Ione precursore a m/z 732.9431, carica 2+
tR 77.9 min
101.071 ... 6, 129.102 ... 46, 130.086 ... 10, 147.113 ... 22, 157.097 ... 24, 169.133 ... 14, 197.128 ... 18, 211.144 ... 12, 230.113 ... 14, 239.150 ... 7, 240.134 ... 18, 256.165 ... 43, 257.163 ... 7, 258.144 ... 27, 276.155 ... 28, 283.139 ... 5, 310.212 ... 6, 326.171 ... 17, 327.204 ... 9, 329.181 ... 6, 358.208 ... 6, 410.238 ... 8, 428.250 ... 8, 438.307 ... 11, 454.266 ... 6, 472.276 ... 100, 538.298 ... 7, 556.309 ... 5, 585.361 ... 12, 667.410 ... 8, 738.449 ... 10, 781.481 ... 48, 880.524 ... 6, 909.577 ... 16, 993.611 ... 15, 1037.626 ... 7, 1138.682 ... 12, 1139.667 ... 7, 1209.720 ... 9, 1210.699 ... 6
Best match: GVVATQKPVIPVEK, 0.99
Formula: C67H117N17O19
Error: +0.3 ppm
Cleavages seen: 10 of 13
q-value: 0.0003
Order taken from the database: G1-V2, P8-V9, P11-V12
Identified fragments: 101.071 [Imm-Q] | 129.102 [a2] | 130.086 [y1-NH3] | 147.113 [y1] | 157.097 [b2] | 169.133 [int. PV-CO] | 197.128 [int. PV] | 211.144 [int. IP] | 230.113 [int. TQ] | 256.165 [b3] | 257.163 [int. QK] | 258.144 [y2-H2O] | 276.155 [y2] | 310.212 [int. PVI] | 326.171 [int. PVE] | 327.204 [b4] | 358.208 [int. TQK] | 410.238 [b5-H2O] | 428.250 [b5] | 438.307 [int. KPVI] | 454.266 [y4-H2O] | 472.276 [y4] | 538.298 [b6-H2O] | 556.309 [b6] | 585.361 [y5] | 781.481 [y7] | 880.524 [b9] | 909.577 [y8] | 993.611 [b10] | 1037.626 [y9] | 1138.682 [y10] | 1209.720 [y11]

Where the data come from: Sample details: organism: Helicobacter pylori. Digest: trypsin.